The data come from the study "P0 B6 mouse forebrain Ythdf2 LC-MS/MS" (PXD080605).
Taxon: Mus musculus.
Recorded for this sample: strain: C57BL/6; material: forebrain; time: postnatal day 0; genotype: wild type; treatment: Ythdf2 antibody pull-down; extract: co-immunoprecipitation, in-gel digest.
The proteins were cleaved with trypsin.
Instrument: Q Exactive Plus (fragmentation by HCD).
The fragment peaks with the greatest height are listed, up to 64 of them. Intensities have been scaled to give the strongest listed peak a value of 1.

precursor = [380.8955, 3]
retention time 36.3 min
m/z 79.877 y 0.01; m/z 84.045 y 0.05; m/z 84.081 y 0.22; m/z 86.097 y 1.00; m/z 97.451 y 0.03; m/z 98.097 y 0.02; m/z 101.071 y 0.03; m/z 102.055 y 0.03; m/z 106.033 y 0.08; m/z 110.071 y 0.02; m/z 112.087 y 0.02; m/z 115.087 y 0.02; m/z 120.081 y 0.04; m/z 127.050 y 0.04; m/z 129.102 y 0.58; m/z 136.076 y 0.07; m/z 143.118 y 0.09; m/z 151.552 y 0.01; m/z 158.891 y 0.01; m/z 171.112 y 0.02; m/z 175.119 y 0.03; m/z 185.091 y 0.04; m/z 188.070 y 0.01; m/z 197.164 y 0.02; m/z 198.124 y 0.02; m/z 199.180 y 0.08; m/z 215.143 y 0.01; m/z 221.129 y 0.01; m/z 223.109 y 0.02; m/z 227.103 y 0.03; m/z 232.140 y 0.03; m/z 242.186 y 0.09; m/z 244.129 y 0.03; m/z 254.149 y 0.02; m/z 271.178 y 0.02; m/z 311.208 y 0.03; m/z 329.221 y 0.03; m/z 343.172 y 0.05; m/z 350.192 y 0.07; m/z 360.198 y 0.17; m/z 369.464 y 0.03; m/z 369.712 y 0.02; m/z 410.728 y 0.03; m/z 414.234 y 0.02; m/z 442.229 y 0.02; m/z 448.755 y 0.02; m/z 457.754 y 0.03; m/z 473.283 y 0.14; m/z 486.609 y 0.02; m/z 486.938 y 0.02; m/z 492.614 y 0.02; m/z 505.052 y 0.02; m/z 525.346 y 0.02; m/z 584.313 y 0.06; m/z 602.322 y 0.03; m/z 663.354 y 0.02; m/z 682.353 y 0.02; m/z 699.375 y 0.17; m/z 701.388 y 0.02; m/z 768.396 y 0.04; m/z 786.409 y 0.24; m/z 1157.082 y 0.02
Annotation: none
ID: no reliable match
Neutral mass: 1139.665 Da